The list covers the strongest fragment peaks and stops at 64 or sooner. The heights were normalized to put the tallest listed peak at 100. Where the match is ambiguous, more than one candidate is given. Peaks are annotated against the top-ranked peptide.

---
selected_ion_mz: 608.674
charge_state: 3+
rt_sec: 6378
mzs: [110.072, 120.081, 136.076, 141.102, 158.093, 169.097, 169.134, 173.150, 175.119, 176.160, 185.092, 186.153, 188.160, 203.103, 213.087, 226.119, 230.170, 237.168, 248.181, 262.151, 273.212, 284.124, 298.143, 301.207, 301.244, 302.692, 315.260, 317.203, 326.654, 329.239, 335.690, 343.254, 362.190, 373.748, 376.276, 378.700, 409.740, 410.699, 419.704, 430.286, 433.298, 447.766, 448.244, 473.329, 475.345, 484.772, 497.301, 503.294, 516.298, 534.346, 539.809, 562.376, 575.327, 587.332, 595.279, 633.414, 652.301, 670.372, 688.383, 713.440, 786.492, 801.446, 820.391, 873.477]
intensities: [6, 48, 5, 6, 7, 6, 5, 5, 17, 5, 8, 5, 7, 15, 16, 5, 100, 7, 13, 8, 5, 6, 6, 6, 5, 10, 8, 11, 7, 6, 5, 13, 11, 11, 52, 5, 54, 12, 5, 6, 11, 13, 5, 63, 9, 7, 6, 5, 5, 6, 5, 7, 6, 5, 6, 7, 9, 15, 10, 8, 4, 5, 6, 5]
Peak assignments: 376.276 (y1), 473.329 (y2), 237.168 (y2++), 448.244 (b2), 595.279 (b3), 652.301 (b4), 820.391 (b6-H2O), 873.477 (b7-CH4SO), 230.170 (intact tag)
Potential peptides:
  [TMT6plex]-M[Oxidation]AM[Oxidation]GVSVVVTDPK[TMT6plex]	fairly confident
Chemical formula: C73[13C]8H140N16[15N]2O24S2 | Calculated mass: 1822.9938 Da | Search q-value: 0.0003 | Precursor neutral mass: 1823.000 Da | Residues whose order the peaks leave open: M1-A2, V5-D11

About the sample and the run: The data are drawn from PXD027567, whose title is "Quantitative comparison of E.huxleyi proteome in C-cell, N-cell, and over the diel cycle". Taxonomy: Emiliania huxleyi. Quantitative TMT proteomics of whole-cell Emiliania huxleyi proteome over a 24 hour light/dark cycle, and comparing calcifying C-cells with non-calcifying N-cells. The design samples time points across the diel cycle. The protease used was trypsin. Peptides were fragmented with HCD and the spectra were recorded on Q Exactive HF.